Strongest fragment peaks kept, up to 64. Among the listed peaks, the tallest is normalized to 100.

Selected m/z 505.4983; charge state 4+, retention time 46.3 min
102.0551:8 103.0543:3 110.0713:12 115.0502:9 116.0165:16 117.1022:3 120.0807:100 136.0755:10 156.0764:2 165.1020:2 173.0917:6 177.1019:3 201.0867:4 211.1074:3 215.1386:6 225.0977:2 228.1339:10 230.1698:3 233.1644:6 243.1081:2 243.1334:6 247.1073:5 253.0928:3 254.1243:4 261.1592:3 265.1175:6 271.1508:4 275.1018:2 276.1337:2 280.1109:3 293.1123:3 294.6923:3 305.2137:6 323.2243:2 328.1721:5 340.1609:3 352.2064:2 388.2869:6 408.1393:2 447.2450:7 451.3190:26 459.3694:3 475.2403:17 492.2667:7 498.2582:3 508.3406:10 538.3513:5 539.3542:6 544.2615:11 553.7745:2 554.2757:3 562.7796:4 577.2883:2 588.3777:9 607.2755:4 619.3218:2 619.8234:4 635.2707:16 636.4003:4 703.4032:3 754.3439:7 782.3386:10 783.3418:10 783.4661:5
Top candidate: NRGFC[Carbamidomethyl]FLEYEDHK[TMTpro]
Match confidence: very strong, 99%
Other candidates: none found
Molecular formula: C84[13C]7H132N22[15N]2O26S
Theoretical neutral mass: 2017.9641 Da
Precursor mass error: +0.0 ppm
Intensity explained: 70%
Bonds covered: 10 of 12
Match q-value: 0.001
Precursor neutral mass: 2017.964 Da
Order not fixed by the main ion series: N1-R2, Y9-E10
Fragment ions: 102.06 -> imm E; 110.07 -> imm H; 120.08 -> imm F; 136.08 -> imm Y; 156.08 -> b3-NH3 2+; 215.14 -> int LE-CO; 225.10 -> int DH-CO; 233.16 -> int FL-CO; 243.13 -> int LE; 253.09 -> int DH; 254.12 -> b2-NH3; 261.16 -> int FL; 265.12 -> int EY-CO; 271.15 -> b2; 275.10 -> int EY-H2O; 293.11 -> int EY; 294.69 -> y2 2+; 305.21 -> cleaved tag; 328.17 -> b3; 352.21 -> y3 2+; 408.14 -> int YED; 447.25 -> a4; 451.32 -> y1; 475.24 -> b4; 498.26 -> y5 2+; 553.77 -> y6-H2O 2+; 554.28 -> y6-H2O 2+ isotope; 562.78 -> y6 2+; 588.38 -> y2; 607.28 -> a5; 619.32 -> y7 2+; 635.27 -> b5; 703.40 -> y3; 754.34 -> a6; 782.34 -> b6; 783.34 -> b6 isotope

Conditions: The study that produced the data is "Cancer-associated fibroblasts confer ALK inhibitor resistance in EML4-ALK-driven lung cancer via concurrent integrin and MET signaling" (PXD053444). The sample was obtained from Homo sapiens. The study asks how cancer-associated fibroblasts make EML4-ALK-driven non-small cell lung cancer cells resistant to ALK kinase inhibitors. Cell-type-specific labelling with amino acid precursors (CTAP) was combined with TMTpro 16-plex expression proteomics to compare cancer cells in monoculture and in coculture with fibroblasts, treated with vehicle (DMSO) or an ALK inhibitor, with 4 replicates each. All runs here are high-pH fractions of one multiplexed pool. Recorded for this sample: run type: fraction series; extract: whole proteome (no phospho-enrichment); tmt channels: vehicle (DMSO) or ALK inhibitor (AL1), monoculture or coculture with fibroblasts, 4 replicates each; fraction: 11. Protease: trypsin. Measured on Q Exactive (HCD).